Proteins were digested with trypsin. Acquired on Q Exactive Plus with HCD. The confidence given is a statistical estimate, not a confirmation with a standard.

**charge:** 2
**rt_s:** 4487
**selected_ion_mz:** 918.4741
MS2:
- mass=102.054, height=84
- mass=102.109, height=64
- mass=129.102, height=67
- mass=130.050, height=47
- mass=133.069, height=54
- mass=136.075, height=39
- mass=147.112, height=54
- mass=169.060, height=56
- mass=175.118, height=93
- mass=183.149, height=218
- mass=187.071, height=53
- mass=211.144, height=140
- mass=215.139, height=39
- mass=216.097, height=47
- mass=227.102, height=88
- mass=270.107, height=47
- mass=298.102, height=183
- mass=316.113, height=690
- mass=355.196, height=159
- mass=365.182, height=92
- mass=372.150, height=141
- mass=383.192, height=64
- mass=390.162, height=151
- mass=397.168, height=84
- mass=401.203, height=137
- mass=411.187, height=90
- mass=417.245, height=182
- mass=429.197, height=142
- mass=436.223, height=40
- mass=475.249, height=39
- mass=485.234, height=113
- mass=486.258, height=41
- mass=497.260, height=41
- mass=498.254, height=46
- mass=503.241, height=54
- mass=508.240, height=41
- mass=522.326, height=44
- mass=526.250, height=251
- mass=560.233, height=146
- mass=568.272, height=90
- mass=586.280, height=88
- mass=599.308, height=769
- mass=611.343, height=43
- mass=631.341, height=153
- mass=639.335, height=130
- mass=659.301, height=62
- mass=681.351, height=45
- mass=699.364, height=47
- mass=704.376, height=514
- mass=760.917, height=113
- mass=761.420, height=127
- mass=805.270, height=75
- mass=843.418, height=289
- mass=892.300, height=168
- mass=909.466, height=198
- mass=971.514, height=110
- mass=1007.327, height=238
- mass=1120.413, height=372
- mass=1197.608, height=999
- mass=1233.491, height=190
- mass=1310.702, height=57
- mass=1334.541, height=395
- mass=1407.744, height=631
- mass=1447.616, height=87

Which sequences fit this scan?
EGEIPIPEKPDVDLER
ID confidence: near certain
Close rivals: -

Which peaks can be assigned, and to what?
1197.608 = y10, 599.308 = y10^2, 316.113 = b3, 1407.744 = y12, 704.376 = y12^2, 843.418 = y7, 526.250 = b5, 183.149 = internal IP-CO, 909.466 = precursor-H2O^2, 298.102 = b3-H2O, 417.245 = y3, 355.196 = internal PEK, 631.341 = y5, 429.197 = b4, 211.144 = internal IP, 401.203 = a4, 639.335 = b6, 761.420 = y13^2+i, 760.917 = y13^2, 971.514 = y8, 175.118 = y1, 411.187 = b4-H2O, 227.102 = internal PE, 102.054 = a1, 1310.702 = y11, 169.060 = b2-H2O, 187.071 = b2, 498.254 = a5, 486.258 = y8^2, 497.260 = b9^2, 508.240 = b5-H2O

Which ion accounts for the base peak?
Ion y10 is the peak at m/z 1197.608: the last 10 residues (PEKPDVDLER), charge 1+.

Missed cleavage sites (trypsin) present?
Zero missed sites.